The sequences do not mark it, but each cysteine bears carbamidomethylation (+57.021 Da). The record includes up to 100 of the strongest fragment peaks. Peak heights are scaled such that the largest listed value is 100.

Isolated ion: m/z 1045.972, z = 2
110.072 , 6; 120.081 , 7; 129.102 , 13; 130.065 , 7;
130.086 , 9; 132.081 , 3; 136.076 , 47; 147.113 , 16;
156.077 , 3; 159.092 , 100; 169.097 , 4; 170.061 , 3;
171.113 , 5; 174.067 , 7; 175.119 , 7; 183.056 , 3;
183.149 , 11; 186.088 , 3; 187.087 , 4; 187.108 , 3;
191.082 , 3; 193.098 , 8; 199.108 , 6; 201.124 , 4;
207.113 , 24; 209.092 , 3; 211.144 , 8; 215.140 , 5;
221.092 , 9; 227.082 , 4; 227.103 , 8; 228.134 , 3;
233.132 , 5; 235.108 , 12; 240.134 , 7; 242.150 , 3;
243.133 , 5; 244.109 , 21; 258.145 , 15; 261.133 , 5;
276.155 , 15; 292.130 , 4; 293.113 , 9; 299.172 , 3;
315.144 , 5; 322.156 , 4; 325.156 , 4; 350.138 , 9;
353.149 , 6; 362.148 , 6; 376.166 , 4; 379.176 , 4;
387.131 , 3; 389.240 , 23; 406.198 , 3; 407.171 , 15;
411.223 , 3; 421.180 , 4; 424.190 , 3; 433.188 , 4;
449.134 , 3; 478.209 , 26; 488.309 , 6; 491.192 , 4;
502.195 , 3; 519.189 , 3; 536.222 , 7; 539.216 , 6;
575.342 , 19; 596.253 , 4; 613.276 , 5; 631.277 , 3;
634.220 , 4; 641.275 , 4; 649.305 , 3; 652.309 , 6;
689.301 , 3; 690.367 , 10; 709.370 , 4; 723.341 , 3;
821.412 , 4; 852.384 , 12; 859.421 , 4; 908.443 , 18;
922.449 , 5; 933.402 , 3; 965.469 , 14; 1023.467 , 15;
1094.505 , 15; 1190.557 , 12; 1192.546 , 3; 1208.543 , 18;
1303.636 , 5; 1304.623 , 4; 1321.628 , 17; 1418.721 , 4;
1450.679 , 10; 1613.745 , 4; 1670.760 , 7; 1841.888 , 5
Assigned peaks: 147.11 (y1+ +K) | 276.16 (y2+ +E) | 389.24 (y3+ +I) | 488.31 (y4+ +V) | 575.34 (y5+ +S) | 690.37 (y6+ +D) | 821.41 (y7+ +M) | 908.44 (y8+ +S) | 1023.47 (y9+ +D) | 1094.51 (y10+ +A) | 1208.54 (y11+ +N) | 1321.63 (y12+ +L) | 1450.68 (y13+ +E) | 1613.75 (y14+ +Y) | 1670.76 (y15+ +G) | 235.11 (b2+ +AY) | 478.21 (b4+ +WG) | 641.28 (b5+ +Y) | 129.10 (y1-H2O+) | 130.09 (y1-NH3+) | 258.15 (y2-H2O+) | 1303.64 (y12-H2O+) | 652.31 (y12-H2O++) | 207.11 (a2+) | 613.28 (a5+) | 169.10 (SV-H2O internal) | 186.09 (NA internal) | 187.11 (SV internal) | 193.10 (GY-CO internal) | 215.14 (EL-CO internal) | 221.09 (GY internal) | 228.13 (LN internal) | 243.13 (EL internal) | 244.11 (WG internal) | 293.11 (YE internal) | 299.17 (LNA internal) | 350.14 (GYE internal) | 406.20 (YEL internal) | 407.17 (YWG internal) | 449.13 (DSMD internal) | 136.08 (imm(Y)) | 159.09 (imm(W))
Top candidate: AYWGYELNADSMDSVIEK - 0.99
Mods: none | Formula: C93H135N21O32S | Theoretical neutral mass: 2089.9303 Da | Bond coverage: 16 of 17 | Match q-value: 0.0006 | Residues the ladder does not order: A1-Y2

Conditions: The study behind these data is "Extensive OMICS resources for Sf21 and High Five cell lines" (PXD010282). Species listed for the study: Spodoptera frugiperda and Trichoplusia ni. The sample: strain: Sf21; material: cells; extract: tryptic peptides, high pH reversed-phase prefractionated; method: MaxQuant Andromeda peak list, HCD FTMS. Protease: trypsin. Fragments with a clear isotope pattern were recalculated as singly charged ions.